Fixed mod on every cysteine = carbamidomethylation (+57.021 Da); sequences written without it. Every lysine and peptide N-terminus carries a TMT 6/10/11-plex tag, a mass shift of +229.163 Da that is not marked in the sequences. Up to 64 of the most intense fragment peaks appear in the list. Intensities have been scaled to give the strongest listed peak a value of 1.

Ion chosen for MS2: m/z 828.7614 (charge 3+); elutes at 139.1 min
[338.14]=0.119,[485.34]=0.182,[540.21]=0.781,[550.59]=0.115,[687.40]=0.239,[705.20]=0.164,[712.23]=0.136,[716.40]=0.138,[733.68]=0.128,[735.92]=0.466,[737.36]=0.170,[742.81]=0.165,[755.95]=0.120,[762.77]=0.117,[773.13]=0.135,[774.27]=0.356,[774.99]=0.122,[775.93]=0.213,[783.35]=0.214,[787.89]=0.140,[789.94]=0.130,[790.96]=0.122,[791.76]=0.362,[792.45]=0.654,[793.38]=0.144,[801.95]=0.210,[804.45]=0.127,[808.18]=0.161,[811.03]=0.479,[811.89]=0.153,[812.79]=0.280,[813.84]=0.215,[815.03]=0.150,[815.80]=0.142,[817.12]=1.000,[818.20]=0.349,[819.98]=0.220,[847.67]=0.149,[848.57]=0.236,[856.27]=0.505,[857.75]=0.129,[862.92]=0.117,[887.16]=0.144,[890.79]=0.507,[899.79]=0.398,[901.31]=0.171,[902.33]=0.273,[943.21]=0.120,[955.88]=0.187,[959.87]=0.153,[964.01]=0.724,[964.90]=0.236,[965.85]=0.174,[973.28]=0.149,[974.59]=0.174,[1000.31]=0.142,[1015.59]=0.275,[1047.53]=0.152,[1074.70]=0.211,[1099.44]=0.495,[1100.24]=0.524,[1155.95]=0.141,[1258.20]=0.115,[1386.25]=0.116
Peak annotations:
* 338.14 = y2 +YR
* 540.21 = y4 +N[Deamidated]S
* 687.40 = y5 +F
* 774.27 = y6 +S
* 902.33 = y7 +Q
* 1015.59 = y8 +L
* 742.81 = y12²⁺
* 1000.31 = b8
* 1099.44 = b9 +V
* 791.76 = b13²⁺
* 899.79 = b15²⁺ +QS
* 973.28 = b16²⁺ +F
* 1155.95 = b19²⁺ +N[Deamidated]SY
* 964.01 = b16-H2O²⁺
* 856.27 = b14²⁺ or b6
Putative peptide: QLANSLSGVQNQLQSFN[Deamidated]SYR
Confidence: good
Close rivals: none found
Elemental formula: C104[13C]4H171N30[15N]O36; Calculated mass: 2483.2608 Da; Explained intensity: 32%; Backbone bonds with an ion: 9 of 19; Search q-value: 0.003; Order not fixed by the main ion series: Q1-G8, Q10-Q12, N17-S18

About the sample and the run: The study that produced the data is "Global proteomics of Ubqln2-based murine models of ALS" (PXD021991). Species in the dataset: Homo sapiens and Mus musculus. Recorded for this sample: material: hippocampus; tmt channels: Ubqln2 knockout and wild type littermates mixed; method: TMT10-plex SPS-MS3, Orbitrap Fusion; fraction: 12. Proteolytic enzyme: trypsin. Fragmentation | CID. Low-resolution MS/MS; allow 0.5 m/z on fragment masses.